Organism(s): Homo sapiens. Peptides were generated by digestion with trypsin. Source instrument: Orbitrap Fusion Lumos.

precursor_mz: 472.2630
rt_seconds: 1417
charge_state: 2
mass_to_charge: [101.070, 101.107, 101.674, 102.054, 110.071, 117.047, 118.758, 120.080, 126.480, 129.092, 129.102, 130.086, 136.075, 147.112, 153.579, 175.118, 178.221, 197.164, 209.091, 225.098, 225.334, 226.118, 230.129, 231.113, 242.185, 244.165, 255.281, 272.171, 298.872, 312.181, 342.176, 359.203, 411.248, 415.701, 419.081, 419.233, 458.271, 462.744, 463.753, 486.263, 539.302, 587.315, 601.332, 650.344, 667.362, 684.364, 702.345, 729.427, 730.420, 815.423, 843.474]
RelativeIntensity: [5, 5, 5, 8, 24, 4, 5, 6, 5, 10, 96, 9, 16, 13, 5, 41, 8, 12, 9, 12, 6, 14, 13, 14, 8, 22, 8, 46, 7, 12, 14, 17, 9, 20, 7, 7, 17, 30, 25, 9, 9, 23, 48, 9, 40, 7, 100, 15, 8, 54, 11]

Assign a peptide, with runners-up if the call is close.
KIDEVPSR (prob. 0.99)

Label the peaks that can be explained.
y1	175.12
y3	359.20
y4	458.27
y5	587.32
y6	702.35
y7	815.42
b2	242.19
y3-NH3	342.18
a1	101.11
p-NH3++	463.75
immonium E	102.05